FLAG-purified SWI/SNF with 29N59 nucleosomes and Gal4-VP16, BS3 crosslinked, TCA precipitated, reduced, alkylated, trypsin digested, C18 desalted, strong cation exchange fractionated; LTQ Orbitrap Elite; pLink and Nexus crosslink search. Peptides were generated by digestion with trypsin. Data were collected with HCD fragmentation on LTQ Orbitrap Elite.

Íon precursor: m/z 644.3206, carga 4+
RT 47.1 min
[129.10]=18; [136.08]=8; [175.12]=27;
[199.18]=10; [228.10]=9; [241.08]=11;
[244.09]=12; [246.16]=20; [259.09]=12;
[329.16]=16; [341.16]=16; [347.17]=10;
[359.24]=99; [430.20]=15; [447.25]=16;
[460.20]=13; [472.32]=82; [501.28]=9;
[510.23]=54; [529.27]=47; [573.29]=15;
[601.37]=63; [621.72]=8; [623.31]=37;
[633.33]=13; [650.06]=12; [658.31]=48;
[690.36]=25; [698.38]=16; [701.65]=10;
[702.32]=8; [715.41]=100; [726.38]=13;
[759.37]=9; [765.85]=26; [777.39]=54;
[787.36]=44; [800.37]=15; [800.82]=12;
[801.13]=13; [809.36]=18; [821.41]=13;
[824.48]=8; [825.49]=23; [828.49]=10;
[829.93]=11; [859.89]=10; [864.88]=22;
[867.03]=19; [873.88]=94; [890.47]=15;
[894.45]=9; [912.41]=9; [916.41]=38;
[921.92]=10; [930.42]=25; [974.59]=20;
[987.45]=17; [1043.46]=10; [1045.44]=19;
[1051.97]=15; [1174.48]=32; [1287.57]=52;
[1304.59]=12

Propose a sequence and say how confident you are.
RESGVEEEEELKDSEINEILAR
ID confidence: 99%
Other possibilities: none

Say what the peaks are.
175.12,y1
246.16,y2
359.24,y3
472.32,y4
601.37,y5
715.41,y6
828.49,y7
829.93,y14^2
894.45,y15^2
430.20,b4
529.27,b5
658.31,b6
787.36,b7
916.41,b8
1045.44,b9
1174.48,b10
1287.57,b11
765.85,b13^2
809.36,b14^2
873.88,b15^2
930.42,b16^2
987.45,b17^2
1051.97,b18^2
701.65,b18^3
698.38,y6-NH3
821.41,y14-NH3^2
864.88,b15-H2O^2
921.92,b16-NH3^2
1043.46,b18-NH3^2
501.28,a5
241.08,EE-H2O internal
244.09,NE internal
259.09,EE internal
460.20,KDSE internal

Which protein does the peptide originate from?
Transcription regulatory protein SNF2 (SNF2, P22082), residues 1268 to 1289.

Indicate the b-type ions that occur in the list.
b4, b5, b6, b7, b8, b9, b10, b11, b13, b14, b15, b16, b17 and b18.